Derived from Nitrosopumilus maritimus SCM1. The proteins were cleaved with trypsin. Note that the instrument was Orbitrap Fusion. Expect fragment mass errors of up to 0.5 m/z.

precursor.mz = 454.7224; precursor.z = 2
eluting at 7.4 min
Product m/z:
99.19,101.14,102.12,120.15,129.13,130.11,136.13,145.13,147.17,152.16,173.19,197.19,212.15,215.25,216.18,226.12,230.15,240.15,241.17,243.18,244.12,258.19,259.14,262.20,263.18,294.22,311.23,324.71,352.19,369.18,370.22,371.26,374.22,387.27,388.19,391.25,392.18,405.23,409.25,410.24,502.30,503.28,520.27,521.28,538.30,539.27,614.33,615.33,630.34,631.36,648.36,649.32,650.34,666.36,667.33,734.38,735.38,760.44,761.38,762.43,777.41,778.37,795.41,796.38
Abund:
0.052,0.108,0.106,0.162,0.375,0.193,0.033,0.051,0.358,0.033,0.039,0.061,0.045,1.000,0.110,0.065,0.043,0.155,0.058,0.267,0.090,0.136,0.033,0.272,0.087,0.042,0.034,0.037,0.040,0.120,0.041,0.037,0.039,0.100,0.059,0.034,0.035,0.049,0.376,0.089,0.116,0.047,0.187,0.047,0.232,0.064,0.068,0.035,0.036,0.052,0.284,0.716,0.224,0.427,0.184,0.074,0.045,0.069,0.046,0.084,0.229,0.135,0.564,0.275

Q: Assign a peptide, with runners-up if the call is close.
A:
1) LEQEFDK | 99%

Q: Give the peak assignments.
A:
215.25  a(2)
649.32  y(5)-NH3
795.41  y(6)
666.36  y(5)
409.25  y(3)
129.13  y(1)-H2O
147.17  y(1)
648.36  y(5)-H2O
796.38  y(6) iso1
262.20  y(2)
243.18  b(2)
538.30  y(4)
777.41  y(6)-H2O
650.34  y(5)-NH3 iso1
520.27  y(4)-H2O
667.33  y(5) iso1
120.15  imm F
410.24  y(3) iso1
762.43  b(6)
734.38  a(6)
539.27  y(4) iso1
371.26  b(3)
630.34  b(5)-NH3
392.18  y(3)-NH3
391.25  y(3)-H2O